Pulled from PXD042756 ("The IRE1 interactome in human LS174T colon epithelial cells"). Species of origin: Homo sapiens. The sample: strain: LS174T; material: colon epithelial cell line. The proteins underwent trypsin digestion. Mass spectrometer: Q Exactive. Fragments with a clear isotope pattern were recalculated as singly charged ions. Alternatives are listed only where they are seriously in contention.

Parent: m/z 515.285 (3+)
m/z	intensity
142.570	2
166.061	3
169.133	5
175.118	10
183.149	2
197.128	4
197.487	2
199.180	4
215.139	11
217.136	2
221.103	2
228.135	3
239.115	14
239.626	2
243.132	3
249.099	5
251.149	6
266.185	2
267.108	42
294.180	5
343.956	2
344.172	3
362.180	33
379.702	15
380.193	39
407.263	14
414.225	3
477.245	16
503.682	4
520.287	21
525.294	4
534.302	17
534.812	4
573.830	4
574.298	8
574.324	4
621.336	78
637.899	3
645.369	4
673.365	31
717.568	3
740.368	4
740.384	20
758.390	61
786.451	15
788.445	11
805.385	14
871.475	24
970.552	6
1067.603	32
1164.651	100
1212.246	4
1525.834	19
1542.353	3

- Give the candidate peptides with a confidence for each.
  HELPPVLHTTMLR (very high)

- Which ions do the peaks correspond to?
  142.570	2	?
166.061	3	?
169.133	5	PV-CO internal
175.118	10	y1
183.149	2	?
197.128	4	PV internal
197.487	2	?
199.180	4	?
215.139	11	EL-CO internal
217.136	2	?
221.103	2	?
228.135	3	?
239.115	14	a2
239.626	2	?
243.132	3	EL internal
249.099	5	b2-H2O
251.149	6	LH internal
266.185	2	?
267.108	42	b2
294.180	5	PPV internal
343.956	2	?
344.172	3	?
362.180	33	b3-H2O
379.702	15	y6^2
380.193	39	b3
407.263	14	LPPV internal
414.225	3	?
477.245	16	b4
503.682	4	?
520.287	21	y4
525.294	4	y9-H2O^2
534.302	17	y9^2
534.812	4	?
573.830	4	y10-H2O^2
574.298	8	b5
574.324	4	y10-NH3^2
621.336	78	y5
637.899	3	?
645.369	4	a6
673.365	31	b6
717.568	3	?
740.368	4	?
740.384	20	y6-H2O
758.390	61	y6
786.451	15	b7
788.445	11	?
805.385	14	?
871.475	24	y7
970.552	6	y8
1067.603	32	y9
1164.651	100	y10
1212.246	4	?
1525.834	19	?
1542.353	3	?

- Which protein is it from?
  Serine/threonine-protein kinase/endoribonuclease IRE2 (ERN2, Q76MJ5), residues 363 to 375.